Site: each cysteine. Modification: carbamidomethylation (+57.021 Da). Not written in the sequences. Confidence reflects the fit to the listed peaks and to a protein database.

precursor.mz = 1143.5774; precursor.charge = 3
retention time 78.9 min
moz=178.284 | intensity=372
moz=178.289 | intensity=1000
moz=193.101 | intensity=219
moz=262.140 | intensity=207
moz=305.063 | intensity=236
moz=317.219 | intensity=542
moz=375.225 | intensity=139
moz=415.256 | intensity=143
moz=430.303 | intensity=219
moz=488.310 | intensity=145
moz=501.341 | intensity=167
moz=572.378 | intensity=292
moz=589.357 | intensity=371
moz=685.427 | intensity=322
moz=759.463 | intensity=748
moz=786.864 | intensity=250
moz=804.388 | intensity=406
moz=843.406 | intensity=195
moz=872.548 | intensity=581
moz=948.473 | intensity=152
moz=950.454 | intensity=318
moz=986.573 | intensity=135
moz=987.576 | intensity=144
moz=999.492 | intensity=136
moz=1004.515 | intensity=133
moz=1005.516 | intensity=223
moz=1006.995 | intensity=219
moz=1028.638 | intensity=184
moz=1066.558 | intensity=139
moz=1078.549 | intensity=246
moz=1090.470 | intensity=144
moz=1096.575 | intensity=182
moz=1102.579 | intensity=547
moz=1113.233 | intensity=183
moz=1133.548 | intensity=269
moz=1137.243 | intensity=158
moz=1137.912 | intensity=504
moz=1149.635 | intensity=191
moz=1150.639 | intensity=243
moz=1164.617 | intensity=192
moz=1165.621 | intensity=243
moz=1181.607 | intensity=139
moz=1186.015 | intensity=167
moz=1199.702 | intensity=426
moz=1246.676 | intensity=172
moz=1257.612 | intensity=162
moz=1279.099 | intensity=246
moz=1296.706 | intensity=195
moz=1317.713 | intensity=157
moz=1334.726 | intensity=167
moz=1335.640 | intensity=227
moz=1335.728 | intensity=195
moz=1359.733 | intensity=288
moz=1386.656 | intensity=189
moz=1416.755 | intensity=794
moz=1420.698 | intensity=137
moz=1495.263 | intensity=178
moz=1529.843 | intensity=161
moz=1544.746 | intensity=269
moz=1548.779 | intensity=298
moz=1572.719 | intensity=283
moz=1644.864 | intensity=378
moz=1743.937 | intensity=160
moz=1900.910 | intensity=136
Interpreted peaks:
y2 +DK	262.14
y3 +L	375.23
y4 +L	488.31
y5 +T	589.36
y7 +GL	759.46
y8 +I	872.55
y10 +GV	1028.64
y12 +GN	1199.70
y13 +C	1359.73
y14 +G	1416.76
y15 +L	1529.84
y16 +D	1644.86
y17 +V	1743.94
b6	804.39
b10	1257.61
b11 +E	1386.66
b13 +GE	1572.72
b13^2+	786.86
b14^2+ +I	843.41
b16^2+ +VD	950.45
b17^2+ +L	1007.00
b23^2+	1279.10
b24^2+ +I	1335.64
b26^2+ +GL	1420.70
precursor-NH3^3+	1137.91
First choice: FFMQHLPENLEGEIVDLGCGNGVIGLTLLDK - probable, 90%
Modified residues: only the fixed ones
Molecular formula: C153H242N38O47S2
Theoretical neutral mass: 3427.7156 Da
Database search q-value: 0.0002
Protein: Ribosomal RNA large subunit methyltransferase G (rlmG, Q8XAK8)
Taxon: Escherichia coli
Stretches of unproven order: F1-L6, P7-L10, G12-E13, G20-N21, G22-V23, G25-L26, D30-K31

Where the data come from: Material from Escherichia coli was analysed. Sample conditions: fraction: peptide SEC fraction 6. Peptides were produced with trypsin as the protease. Peptides were fragmented with HCD and the spectra were recorded on Orbitrap Fusion Lumos.